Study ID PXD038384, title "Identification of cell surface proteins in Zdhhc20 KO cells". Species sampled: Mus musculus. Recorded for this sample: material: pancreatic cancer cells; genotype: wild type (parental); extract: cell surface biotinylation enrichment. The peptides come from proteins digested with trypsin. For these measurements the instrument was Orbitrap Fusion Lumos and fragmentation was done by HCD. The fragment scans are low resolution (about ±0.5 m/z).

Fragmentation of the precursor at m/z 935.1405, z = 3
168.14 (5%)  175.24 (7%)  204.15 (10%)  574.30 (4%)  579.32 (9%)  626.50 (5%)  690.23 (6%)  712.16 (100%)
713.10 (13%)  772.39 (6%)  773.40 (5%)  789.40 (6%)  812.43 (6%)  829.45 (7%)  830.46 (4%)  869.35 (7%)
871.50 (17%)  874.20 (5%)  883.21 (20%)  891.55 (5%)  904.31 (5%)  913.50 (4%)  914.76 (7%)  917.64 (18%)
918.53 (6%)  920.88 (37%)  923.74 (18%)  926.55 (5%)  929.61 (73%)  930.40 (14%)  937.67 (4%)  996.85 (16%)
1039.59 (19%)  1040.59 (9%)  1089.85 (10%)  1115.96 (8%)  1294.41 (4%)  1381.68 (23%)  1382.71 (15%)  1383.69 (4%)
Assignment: QAGGGVRGEGTPAAGDGLGRPLGPTPSQSR
Confidence in the match: 0.90
Monoisotopic mass: 2802.4121 Da
Bonds covered: 9 of 29
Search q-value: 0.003
Fragment annotation:
- 712.16: y14++
- 929.61: prec-H2O+++
- 1381.68: b16
- 883.21: b20++
- 1039.59: y10
- 917.64: y19++
- 871.50: b29-H2O+++ or b29-NH3+++
- 996.85: y21++
- 1382.71: b16 13C
- 1089.85: y23++
- 1040.59: y10 13C
- 1115.96: b25++
- 829.45: y8
- 175.24: y1
- 772.39: y7
- 626.50: b7
- 874.20: b20-H2O++
- 574.30: y5
- 830.46: y8 13C